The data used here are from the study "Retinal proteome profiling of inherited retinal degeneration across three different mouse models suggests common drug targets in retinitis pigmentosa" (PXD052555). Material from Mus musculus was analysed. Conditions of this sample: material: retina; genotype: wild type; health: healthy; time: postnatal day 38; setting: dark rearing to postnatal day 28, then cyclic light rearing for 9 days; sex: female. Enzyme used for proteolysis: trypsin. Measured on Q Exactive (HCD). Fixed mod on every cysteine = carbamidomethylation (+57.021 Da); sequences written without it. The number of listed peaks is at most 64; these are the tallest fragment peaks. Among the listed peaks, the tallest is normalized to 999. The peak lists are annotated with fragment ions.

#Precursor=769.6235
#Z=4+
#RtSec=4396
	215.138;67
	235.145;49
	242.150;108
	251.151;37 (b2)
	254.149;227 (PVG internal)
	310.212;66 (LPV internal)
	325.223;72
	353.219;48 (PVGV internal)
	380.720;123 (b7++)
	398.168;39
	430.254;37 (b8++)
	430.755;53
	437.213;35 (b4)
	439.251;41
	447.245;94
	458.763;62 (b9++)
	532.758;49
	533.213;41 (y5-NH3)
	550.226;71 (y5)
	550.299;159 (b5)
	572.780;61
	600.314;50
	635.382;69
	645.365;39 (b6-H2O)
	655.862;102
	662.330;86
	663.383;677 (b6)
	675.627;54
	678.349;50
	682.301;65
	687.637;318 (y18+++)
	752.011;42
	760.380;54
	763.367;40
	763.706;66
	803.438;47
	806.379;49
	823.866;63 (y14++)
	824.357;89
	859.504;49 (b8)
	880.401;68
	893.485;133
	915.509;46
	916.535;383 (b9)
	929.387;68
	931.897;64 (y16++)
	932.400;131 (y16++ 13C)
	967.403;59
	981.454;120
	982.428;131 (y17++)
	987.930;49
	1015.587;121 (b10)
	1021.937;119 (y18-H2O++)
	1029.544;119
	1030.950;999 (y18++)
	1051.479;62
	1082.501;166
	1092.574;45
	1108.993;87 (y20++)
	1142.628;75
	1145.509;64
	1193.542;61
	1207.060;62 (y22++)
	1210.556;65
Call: HLEGLLPVGVPTTDTQRTEDTQHCGEGK, probability 0.90
Molecular formula: C128H207N39O47S | Share of listed intensity explained: 61% | Bonds covered: 12 of 27 | Source protein: Sodium-coupled neutral amino acid transporter 3 (Slc38a3, Q9DCP2) | Protein positions: 18-45 | Measured neutral mass: 3074.465 Da | Order not shown by the fragments: H1-L2, E3-G4, T13-D14, T15-H23, C24-K28